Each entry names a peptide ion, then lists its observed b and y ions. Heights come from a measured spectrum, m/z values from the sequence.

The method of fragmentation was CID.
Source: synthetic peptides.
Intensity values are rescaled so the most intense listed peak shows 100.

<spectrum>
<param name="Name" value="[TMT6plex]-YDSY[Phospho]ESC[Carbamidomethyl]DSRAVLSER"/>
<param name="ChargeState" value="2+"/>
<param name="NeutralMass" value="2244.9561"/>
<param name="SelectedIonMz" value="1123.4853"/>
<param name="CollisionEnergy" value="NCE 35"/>
<mz_array>391.194 393.234 459.262 504.278 508.260 595.292 603.346 674.383 786.797 822.316 830.484 838.322 869.859 871.850 917.516 927.372 928.392 967.365 1032.543 1036.430 1054.397 1214.427 1279.606 1329.454 1572.588 1643.625 1651.678 1738.710 1742.693 1855.777</mz_array>
<intensity_array>3 7 1 6 61 3 4 10 1 10 4 4 8 5 100 2 7 14 5 20 71 4 8 55 3 4 2 10 4 4</intensity_array>
<label>"y3" "b1" "y8++" "y4" "b2" "b3" "y5" "y6" "b10++" "b11++" "y7" "b4" "y14++" "b12++" "y8" "y15++" "b13++" "b5" "y9" "b15++" "b6" "b7" "y11" "b8" "b10" "b11" "y13" "y14" "b12" "b13"</label>
</spectrum>

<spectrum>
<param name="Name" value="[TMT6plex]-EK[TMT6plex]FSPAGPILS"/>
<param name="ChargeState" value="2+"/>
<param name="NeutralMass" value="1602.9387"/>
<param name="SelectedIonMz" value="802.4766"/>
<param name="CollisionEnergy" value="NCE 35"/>
<mz_array>429.271 486.292 559.834 588.345 636.871 654.382 693.413 716.471 741.414 749.955 863.539 950.571 1118.661 1175.682 1245.740</mz_array>
<intensity_array>1 1 11 19 16 6 100 2 3 89 4 11 9 9 1</intensity_array>
<label>"y4" "y5" "b6++" "b7++" "b8++" "y7" "b9++" "b2" "y8" "b10++" "b3" "b4" "b6" "b7" "y10"</label>
</spectrum>

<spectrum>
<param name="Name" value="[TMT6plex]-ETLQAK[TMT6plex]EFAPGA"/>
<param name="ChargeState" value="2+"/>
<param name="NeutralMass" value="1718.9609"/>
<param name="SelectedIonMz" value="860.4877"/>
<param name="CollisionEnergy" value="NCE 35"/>
<mz_array>359.213 460.260 565.353 573.345 629.874 630.861 681.385 701.403 703.408 738.927 772.440 787.453 815.964 948.535 1019.572 1129.698 1147.631 1258.741 1260.715 1361.763 1405.809 1476.846</mz_array>
<intensity_array>2 2 7 3 20 10 1 5 64 100 3 3 5 3 4 2 3 2 1 2 2 6</intensity_array>
<label>"b1" "b2" "b6++" "b3" "b7++" "y10++" "y11++" "b4" "b8++" "b9++" "b5" "b10++" "b11++" "y7" "y8" "b6" "y9" "b7" "y10" "y11" "b8" "b9"</label>
</spectrum>

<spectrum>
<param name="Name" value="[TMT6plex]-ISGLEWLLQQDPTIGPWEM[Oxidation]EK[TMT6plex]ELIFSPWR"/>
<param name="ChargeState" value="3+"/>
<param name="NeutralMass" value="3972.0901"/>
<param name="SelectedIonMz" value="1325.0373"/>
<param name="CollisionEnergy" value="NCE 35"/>
<mz_array>458.251 487.308 545.283 600.392 692.352 702.914 729.434 805.436 840.953 915.514 918.520 1028.598 1047.562 1075.551 1132.093 1141.682 1231.143 1269.740 1288.656 1352.686 1397.799 1416.715 1473.257 1512.826 1529.799 1584.838 1609.879 1622.839 1710.926 1714.914 1758.430 1772.413 1806.957 1824.010 1881.032</mz_array>
<intensity_array>1 1 3 3 4 3 8 3 3 8 4 11 5 7 3 8 100 7 7 1 5 4 5 62 4 3 3 5 1 4 3 1 3 5 1</intensity_array>
<label>"y3" "b3" "y4" "b4" "y5" "y9++" "b5" "y6" "y11++" "b6" "y7" "b7" "y8" "y15++" "y16++" "b8" "y18++" "b9" "y19++" "y20++" "b10" "y21++" "y22++" "b11" "y23++" "b23++" "b12" "y24++" "b13" "b25++" "b26++" "y27++" "b27++" "b14" "b15"</label>
</spectrum>

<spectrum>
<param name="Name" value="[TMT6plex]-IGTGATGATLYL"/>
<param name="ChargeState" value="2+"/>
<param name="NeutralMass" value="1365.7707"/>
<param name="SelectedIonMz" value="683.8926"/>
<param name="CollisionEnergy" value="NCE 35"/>
<mz_array>295.165 343.254 408.249 509.297 629.382 637.356 730.430 738.403 858.488 959.536 1024.531 1072.620</mz_array>
<intensity_array>46 8 4 12 12 4 8 4 21 17 8 100</intensity_array>
<label>"y2" "b1" "y3" "y4" "b5" "y6" "b6" "y7" "b8" "b9" "y11" "b10"</label>
</spectrum>

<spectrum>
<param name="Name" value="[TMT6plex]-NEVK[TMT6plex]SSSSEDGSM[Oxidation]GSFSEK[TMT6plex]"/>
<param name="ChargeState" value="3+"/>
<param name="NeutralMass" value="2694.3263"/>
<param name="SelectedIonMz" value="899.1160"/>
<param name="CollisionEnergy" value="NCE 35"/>
<mz_array>376.276 473.256 552.327 592.350 703.880 739.419 753.335 761.393 789.904 826.451 833.420 883.472 1030.508 1052.499 1112.046 1160.536 1174.561</mz_array>
<intensity_array>8 4 4 8 15 8 4 100 8 4 12 12 4 4 8 8 23</intensity_array>
<label>"y1" "b2" "b6++" "y3" "b9++" "y4" "y12++" "b10++" "b11++" "y5" "b12++" "y6" "y7" "b16++" "y17++" "b18++" "y9"</label>
</spectrum>

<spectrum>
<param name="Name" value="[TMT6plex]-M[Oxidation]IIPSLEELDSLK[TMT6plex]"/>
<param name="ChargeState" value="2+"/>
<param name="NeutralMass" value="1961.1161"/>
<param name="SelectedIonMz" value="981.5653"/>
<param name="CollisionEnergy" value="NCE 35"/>
<mz_array>376.276 377.206 489.360 490.290 576.392 603.374 691.419 804.503 900.543 933.545 1029.585 1062.588 1158.628 1175.672 1262.704 1271.712 1359.757 1386.739 1472.841 1473.771 1585.925 1586.855</mz_array>
<intensity_array>14 9 7 11 38 26 4 5 3 5 4 5 3 3 4 3 100 22 16 8 13 8</intensity_array>
<label>"y1" "b1" "y2" "b2" "y3" "b3" "y4" "y5" "b6" "y6" "b7" "y7" "b8" "y8" "y9" "b9" "y10" "b10" "y11" "b11" "y12" "b12"</label>
</spectrum>

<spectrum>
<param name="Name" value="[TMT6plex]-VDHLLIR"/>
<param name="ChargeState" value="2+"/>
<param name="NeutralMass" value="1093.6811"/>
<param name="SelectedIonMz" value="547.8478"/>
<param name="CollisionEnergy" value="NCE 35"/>
<mz_array>175.119 288.203 329.239 347.708 401.287 404.250 444.266 460.792 514.371 581.324 651.430 694.409 766.457 807.493 920.577</mz_array>
<intensity_array>8 2 7 22 2 16 92 7 4 14 100 11 10 19 16</intensity_array>
<label>"y1" "y2" "b1" "b4++" "y3" "b5++" "b2" "b6++" "y4" "b3" "y5" "b4" "y6" "b5" "b6"</label>
</spectrum>